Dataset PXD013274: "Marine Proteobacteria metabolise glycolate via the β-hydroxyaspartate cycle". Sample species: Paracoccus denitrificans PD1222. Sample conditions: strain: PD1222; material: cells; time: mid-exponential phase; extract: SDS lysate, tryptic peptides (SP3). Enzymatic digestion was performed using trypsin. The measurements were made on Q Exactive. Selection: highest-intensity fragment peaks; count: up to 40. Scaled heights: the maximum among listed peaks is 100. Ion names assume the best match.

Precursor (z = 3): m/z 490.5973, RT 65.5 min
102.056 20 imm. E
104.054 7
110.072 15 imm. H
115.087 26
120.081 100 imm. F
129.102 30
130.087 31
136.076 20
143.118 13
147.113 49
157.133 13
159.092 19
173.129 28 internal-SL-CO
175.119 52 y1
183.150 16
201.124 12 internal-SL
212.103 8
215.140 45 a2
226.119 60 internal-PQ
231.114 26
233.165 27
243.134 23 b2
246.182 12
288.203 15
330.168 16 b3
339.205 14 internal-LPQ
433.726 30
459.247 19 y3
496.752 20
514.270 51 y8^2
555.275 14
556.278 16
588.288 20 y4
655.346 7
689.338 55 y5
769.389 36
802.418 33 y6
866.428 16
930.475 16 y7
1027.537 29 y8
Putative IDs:
1. IESLPQITEFHR (confidence 99%)
Molecular formula: C66H104N18O20 | Calculated mass: 1468.7674 Da | Precursor error: +1.8 ppm | From protein: Transcriptional regulator, AsnC family (Pden_0410, A1AZ30)